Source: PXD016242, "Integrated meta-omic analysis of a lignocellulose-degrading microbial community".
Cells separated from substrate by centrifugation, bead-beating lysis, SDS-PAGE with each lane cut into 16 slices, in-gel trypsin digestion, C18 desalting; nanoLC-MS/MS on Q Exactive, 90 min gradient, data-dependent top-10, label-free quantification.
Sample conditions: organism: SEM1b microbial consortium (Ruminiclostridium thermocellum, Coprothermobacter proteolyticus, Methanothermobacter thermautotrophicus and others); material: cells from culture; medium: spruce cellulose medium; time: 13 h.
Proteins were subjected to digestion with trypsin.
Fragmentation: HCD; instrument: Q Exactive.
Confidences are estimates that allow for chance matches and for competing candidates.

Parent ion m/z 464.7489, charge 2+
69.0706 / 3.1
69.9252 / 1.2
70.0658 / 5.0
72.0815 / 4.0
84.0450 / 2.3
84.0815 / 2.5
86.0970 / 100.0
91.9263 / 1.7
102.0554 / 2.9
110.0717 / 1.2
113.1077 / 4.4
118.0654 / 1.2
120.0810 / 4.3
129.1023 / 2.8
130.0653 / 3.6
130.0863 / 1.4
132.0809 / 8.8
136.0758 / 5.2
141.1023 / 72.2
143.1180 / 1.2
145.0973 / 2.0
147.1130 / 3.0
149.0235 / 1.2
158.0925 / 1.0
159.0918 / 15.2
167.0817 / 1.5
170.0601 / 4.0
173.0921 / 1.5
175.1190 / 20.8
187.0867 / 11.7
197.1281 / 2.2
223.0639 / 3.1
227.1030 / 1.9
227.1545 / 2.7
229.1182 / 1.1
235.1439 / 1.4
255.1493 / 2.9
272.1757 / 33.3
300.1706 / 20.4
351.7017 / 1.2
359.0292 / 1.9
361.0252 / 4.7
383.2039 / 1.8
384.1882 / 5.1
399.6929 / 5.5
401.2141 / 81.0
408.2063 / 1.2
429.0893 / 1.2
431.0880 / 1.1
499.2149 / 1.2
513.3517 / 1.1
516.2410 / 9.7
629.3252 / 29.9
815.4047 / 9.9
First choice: IWIDPER
Conf.: very strong
Alternatives: none found
PTMs: none
Formula: C43H65N11O12
Calculated mass: 927.4814 Da
Bonds covered: 5 of 6
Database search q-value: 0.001
Protein: Large ribosomal subunit protein eL19 (rpl19e, O26129)
Position in protein: 21-27
Taxon: Methanothermobacter thermautotrophicus
Neutral mass: 927.483 Da
Order not shown by the fragments: P5-E6
Interpreted peaks:
Imm-P: 70.0658
Imm-E-H2O: 84.0450
Imm-L/I: 86.0970
Imm-E: 102.0554
y_1-NH3: 158.0925
Imm-W: 159.0918
y_1: 175.1190
PE internal: 227.1030
ID internal: 229.1182
a_2: 272.1757
b_2: 300.1706
y_3-H2O: 383.2039
y_3-NH3: 384.1882
y_6-NH3^2+: 399.6929
y_3: 401.2141
y_6^2+: 408.2063
y_4-NH3: 499.2149
y_4: 516.2410
y_5: 629.3252
y_6: 815.4047